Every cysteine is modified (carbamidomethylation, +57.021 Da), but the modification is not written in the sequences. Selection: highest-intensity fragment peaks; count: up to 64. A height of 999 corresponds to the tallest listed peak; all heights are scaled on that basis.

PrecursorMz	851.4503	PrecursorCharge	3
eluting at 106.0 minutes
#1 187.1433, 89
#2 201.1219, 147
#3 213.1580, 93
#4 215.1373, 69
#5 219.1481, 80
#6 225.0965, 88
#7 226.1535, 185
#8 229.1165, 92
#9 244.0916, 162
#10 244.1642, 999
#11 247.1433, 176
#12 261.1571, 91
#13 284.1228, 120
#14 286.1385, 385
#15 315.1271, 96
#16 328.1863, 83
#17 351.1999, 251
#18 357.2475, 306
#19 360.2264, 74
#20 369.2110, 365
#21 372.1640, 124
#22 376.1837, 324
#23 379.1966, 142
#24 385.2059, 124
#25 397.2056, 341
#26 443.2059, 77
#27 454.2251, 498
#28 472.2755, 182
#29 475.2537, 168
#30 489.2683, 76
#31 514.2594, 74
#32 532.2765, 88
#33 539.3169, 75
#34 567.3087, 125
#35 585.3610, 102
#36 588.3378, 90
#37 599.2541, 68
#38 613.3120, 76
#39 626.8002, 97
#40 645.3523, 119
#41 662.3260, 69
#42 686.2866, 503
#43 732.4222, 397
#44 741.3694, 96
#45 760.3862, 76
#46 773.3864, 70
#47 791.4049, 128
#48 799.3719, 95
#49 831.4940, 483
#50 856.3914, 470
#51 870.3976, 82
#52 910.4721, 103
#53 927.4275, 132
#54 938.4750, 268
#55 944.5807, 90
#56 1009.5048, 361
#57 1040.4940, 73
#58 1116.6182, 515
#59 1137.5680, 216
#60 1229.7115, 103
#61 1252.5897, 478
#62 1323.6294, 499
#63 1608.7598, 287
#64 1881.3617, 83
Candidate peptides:
#1 (-17.03)-QATIGISHFAQDALGDIVFLDLPK [very strong]
Mods: cyclisation to pyroglutamate on the N-terminus
Elemental formula: C118H182N28O35
Calculated mass: 2551.3322 Da
Matched intensity: 81%
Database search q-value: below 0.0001
Protein: Glycine cleavage system H protein (gcvH, A0A0K2GBJ0)
Residues whose order the peaks leave open: Q1-T3, S7-H8, G15-D16, P23-K24
Matched peaks: 244.16 is y2, 1116.62 is y10, 1323.63 is b13, 454.23 is b5, 831.49 is y7, 1252.59 is b12, 732.42 is y6, 286.14 is int. LGD, 369.21 is a4, 1009.50 is b10, 397.21 is b4, 376.18 is int. FLD, 357.25 is y3, 1608.76 is b16, 938.48 is b9, 1137.57 is b11, 226.15 is y2-H2O, 472.28 is y4, 247.14 is int. VF, 475.25 is int. DIVF, 244.09 is int. QD, 201.12 is int. IS, 379.20 is b4-H2O, 791.40 is b8, 567.31 is b6, 372.16 is int. SHF, 385.21 is int. GDIV, 284.12 is b3, 1229.71 is y11, 910.47 is a9, 585.36 is y5, 626.80 is b12++, 315.13 is int. AQD, 213.16 is int. IV, 229.12 is int. DI, 261.16 is int. FL, 944.58 is y8, 187.14 is int. TI-CO, 225.10 is int. SH, 328.19 is int. DIV, 219.15 is int. VF-CO, 489.27 is int. FLDL, 539.32 is a6, 360.23 is int. IVF, 773.39 is b8-H2O, 662.33 is b13++, 215.14 is int. TI

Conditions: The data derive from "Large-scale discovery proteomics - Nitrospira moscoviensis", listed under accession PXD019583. The sample comes from Nitrospira moscoviensis. Enzymatic digestion was performed using trypsin. Run on Q Exactive.